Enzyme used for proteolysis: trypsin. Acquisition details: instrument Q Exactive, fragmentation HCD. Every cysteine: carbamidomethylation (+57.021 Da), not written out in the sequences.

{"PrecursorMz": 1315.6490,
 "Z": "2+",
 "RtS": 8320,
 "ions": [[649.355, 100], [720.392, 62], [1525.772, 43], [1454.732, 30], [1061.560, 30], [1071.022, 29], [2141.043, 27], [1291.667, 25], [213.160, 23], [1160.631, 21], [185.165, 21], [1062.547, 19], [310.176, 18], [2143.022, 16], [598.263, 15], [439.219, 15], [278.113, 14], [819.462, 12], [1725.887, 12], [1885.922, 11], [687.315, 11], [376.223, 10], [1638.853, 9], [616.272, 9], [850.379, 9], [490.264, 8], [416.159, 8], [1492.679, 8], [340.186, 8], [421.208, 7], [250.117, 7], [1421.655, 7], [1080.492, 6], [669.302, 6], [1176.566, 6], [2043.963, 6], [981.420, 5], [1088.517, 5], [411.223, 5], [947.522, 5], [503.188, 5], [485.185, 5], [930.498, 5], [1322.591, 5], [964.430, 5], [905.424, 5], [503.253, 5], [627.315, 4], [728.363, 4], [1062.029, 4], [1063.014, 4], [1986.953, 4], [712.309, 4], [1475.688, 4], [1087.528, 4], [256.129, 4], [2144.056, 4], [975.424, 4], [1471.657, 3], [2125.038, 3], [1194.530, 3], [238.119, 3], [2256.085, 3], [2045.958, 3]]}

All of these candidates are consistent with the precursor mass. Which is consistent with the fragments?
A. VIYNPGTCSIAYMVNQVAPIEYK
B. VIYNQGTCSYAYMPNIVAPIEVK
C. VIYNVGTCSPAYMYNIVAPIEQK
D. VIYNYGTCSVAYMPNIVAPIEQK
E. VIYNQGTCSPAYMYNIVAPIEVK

Choice A (VIYNPGTCSIAYMVNQVAPIEYK). How many b and y ions match? 23 for A, 8 for B, 5 for C, 5 for D and 9 for E.

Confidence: confident, 99%
What each peak is: [(185.165, "a2"), (213.160, "b2"), (238.119, "int. PGT-H2O"), (250.117, "int. YN-CO"), (256.129, "int. PGT"), (278.113, "int. YN"), (310.176, "y2"), (340.186, "int. PIE"), (376.223, "b3"), (411.223, "int. APIE"), (416.159, "int. PGTC"), (421.208, "y3-H2O"), (439.219, "y3"), (490.264, "b4"), (503.188, "int. PGTCS"), (503.253, "int. PIEY"), (616.272, "int. PGTCSI"), (627.315, "b6-NH3"), (649.355, "y5"), (720.392, "y6"), (728.363, "b7-NH3"), (819.462, "y7"), (905.424, "b8"), (930.498, "y8-NH3"), (947.522, "y8"), (975.424, "b9-NH3"), (1061.560, "y9"), (1062.029, "y19-H2O++"), (1071.022, "y19++"), (1087.528, "b10-H2O"), (1088.517, "b10-NH3"), (1160.631, "y10"), (1176.566, "b11"), (1291.667, "y11"), (1454.732, "y12"), (1525.772, "y13"), (1638.853, "y14"), (1725.887, "y15"), (1885.922, "y16"), (1986.953, "y17"), (2043.963, "y18"), (2141.043, "y19")]